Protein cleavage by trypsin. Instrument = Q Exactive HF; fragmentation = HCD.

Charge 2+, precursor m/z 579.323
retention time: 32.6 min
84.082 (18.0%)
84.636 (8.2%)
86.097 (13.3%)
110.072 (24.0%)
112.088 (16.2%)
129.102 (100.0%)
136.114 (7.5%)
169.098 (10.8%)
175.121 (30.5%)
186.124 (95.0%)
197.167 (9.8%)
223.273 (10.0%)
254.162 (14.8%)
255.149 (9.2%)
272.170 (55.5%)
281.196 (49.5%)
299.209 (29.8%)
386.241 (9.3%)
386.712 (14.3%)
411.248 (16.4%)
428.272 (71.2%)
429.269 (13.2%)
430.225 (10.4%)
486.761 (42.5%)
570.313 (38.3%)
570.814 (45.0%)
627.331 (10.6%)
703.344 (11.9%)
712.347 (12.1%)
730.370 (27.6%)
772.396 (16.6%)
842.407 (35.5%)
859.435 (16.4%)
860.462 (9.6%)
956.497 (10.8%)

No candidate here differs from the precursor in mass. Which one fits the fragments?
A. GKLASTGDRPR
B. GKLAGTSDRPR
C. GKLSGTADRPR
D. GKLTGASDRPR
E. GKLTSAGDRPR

Best fit: C
Match counts for b and y ions: 9 for A, 9 for B, 12 for C, 9 for D and 9 for E.

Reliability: 99%
What each peak is: b2 at 186.124, y3 at 428.272, y2 at 272.170, b3-H2O at 281.196, parent-NH3(2+) at 570.814, y9(2+) at 486.761, parent-H2O(2+) at 570.313, y8-NH3 at 842.407, y1 at 175.121, b3 at 299.209, b8 at 730.370, Imm-K-NH3 at 84.082, y7 at 772.396, y3-NH3 at 411.248, y8 at 859.435, Imm-R-NH3 at 112.088, y2-H2O at 254.162, y7(2+) at 386.712, Imm-L/I at 86.097, b2-NH3 at 169.098, y8(2+) at 430.225, b4 at 386.241, y2-NH3 at 255.149